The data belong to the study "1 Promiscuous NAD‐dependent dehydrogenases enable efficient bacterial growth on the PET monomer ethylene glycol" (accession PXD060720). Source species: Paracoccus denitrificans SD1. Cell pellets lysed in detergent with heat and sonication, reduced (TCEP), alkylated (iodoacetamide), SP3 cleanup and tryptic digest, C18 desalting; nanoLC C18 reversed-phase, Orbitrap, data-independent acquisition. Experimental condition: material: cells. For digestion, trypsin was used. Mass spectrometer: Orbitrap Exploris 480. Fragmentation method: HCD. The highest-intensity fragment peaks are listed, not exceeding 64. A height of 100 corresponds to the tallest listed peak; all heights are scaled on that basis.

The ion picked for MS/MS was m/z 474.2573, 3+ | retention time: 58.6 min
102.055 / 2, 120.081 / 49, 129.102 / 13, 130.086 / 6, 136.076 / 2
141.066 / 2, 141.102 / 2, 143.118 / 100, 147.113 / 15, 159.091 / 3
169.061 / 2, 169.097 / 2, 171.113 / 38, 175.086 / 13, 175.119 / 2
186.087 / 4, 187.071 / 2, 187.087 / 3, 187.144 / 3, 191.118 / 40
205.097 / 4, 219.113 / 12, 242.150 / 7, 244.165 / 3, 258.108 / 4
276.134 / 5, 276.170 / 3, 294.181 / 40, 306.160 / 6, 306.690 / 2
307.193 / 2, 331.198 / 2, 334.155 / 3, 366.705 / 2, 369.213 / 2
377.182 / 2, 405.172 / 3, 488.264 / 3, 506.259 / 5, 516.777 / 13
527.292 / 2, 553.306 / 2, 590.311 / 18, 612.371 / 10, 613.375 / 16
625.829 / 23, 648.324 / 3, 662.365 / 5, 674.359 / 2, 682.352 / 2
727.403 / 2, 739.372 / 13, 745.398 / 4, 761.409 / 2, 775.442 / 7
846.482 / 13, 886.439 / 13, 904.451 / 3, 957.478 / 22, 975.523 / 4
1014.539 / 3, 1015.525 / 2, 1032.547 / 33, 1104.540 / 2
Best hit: AVAFGEALRPDFK 0.99
Modified residues: none | Calculated mass: 1419.7510 Da | Explained intensity: 74% | Source protein: Serine hydroxymethyltransferase (glyA, A1B0I7) | Protein positions: 275-287 | Taxon: Paracoccus denitrificans | Measured neutral mass: 1419.750 Da | Residues whose order the peaks leave open: A1-V2, P10-D11
What each peak is: E immonium = 102.055 | F immonium = 120.081 | y1-H2O = 129.102 | y1-NH3 = 130.086 | a2 = 143.118 | y1 = 147.113 | int(GE-H2O) = 169.061 | b2 = 171.113 | int(GE) = 187.071 | int(AF-CO) = 191.118 | int(FG) = 205.097 | int(AF) = 219.113 | b3 = 242.150 | int(GEA) = 258.108 | int(AFG) = 276.134 | y2-H2O = 276.170 | y2 = 294.181 | y8++ = 488.264 | y4 = 506.259 | y9++ = 516.777 | y10++ = 590.311 | y11++ = 625.829 | y5 = 662.365 | y6 = 775.442 | y7 = 846.482 | y8 = 975.523 | y9-H2O = 1014.539 | y9-NH3 = 1015.525 | y9 = 1032.547